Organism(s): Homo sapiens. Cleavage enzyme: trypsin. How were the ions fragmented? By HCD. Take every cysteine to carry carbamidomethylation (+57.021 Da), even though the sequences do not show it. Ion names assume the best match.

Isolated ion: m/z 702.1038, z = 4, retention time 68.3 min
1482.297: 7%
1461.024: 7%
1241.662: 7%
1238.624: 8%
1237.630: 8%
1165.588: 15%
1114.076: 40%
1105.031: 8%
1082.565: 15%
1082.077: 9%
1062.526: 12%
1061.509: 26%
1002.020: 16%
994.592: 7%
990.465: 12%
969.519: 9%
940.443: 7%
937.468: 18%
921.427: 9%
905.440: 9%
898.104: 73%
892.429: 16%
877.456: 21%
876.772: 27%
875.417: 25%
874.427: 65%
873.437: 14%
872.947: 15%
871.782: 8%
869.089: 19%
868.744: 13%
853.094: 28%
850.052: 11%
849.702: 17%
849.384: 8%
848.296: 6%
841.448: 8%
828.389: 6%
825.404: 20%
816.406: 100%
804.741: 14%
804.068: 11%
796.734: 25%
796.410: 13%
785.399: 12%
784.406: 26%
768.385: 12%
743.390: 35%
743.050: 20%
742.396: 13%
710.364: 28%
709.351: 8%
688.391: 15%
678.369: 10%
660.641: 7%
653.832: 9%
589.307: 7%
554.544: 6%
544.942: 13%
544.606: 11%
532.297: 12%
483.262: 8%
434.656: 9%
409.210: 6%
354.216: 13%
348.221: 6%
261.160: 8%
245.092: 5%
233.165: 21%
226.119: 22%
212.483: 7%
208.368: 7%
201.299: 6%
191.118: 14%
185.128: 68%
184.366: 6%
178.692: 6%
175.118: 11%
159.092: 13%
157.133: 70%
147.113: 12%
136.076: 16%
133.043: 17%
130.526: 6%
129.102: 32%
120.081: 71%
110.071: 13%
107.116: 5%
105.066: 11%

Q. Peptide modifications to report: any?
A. Yes, this peptide has oxidation on M17.

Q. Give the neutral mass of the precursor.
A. 2804.386 Da, obtained as 4 × (m/z − 1.00728).

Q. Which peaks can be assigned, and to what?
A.
y1 +K	147.113
y9++	589.307
y11++ +LE	710.364
y13++ +PD	816.406
y13+++	544.606
y14++ +L	872.947
y15++ +E	937.468
y18++ +PQK	1114.076
y18+++	743.050
y20+++ +SC	825.404
y21+++ +F	874.427
y22+++ +A	898.104
b2 +IA	185.128
b9	1061.509
y1-H2O	129.102
y11-CH4SO++	678.369
y13-CH4SO++	784.406
y18-CH4SO++	1082.077
a2	157.133
int. PQ	226.119
int. PQK	354.216
imm F	120.081
imm C(cam)	133.043
y13+++ M+1	544.942
y18+++ M+1	743.390

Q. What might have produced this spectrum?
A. IAFSCPQKELPDLEDLM(+15.99)KRENQK
Conf.: secure, 99%
Other possibilities: none

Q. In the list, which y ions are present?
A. y1, y9, y11, y13, y14, y15, y18, y20, y21 and y22.

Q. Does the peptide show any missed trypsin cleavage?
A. Yes, 3: after K8, K18 and R19.

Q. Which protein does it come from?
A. Glyoxalase domain-containing protein 4 (GLOD4, Q9HC38), residues 217 to 239.